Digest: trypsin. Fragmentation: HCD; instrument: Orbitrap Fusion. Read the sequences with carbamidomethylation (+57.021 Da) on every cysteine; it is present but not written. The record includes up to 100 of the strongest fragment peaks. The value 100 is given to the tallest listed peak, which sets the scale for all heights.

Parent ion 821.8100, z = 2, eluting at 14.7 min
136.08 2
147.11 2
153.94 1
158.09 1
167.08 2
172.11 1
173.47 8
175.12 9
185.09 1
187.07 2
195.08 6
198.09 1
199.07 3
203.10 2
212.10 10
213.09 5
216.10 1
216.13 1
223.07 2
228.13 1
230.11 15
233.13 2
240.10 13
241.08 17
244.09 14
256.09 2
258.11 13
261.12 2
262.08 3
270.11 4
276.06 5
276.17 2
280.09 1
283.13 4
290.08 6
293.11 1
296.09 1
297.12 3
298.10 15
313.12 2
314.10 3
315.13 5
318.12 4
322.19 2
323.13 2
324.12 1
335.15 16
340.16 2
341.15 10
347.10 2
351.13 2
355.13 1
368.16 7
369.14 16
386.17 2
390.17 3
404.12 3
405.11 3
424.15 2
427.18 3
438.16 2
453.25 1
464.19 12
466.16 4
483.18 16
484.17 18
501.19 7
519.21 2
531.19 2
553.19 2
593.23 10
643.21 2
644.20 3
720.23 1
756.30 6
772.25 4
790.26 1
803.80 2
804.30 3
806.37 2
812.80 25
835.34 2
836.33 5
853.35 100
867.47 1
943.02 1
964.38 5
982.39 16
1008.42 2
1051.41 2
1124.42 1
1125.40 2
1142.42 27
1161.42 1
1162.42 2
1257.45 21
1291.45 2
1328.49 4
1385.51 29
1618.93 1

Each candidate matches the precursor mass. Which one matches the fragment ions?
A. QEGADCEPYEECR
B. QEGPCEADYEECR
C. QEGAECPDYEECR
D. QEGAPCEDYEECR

Choice A, QEGADCEPYEECR. Counting the matched b and y ions gives 17 for A, 9 for B, 11 for C and 11 for D.

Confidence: near certain, 99%
Fragment annotation:
175.12 y1+
335.15 y2+
464.19 y3+
593.23 y4+
756.30 y5+
853.35 y6+
427.18 y6++
982.39 y7+
1142.42 y8+
1257.45 y9+
1328.49 y10+
1385.51 y11+
258.11 b2+
315.13 b3+
386.17 b4+
501.19 b5+
790.26 b7+
158.09 y1-NH3+
318.12 y2-NH3+
835.34 y6-H2O+
836.33 y6-NH3+
964.38 y7-H2O+
1124.42 y8-H2O+
1125.40 y8-NH3+
240.10 b2-H2O+
241.08 b2-NH3+
297.12 b3-H2O+
298.10 b3-NH3+
368.16 b4-H2O+
369.14 b4-NH3+
483.18 b5-H2O+
484.17 b5-NH3+
643.21 b6-H2O+
644.20 b6-NH3+
772.25 b7-H2O+
1161.42 b10-H2O+
1291.45 b11-NH3+
230.11 a2+
812.80 precursor-H2O++
187.07 internal EG
233.13 internal PY-CO
244.09 internal GAD
261.12 internal PY
262.08 internal CE-CO
276.06 internal DC
290.08 internal CE
293.11 internal YE
347.10 internal ADC
390.17 internal EPY
404.12 internal GADC
405.11 internal DCE
519.21 internal EPYE
136.08 immonium Y
1162.42 b10-H2O+ isotope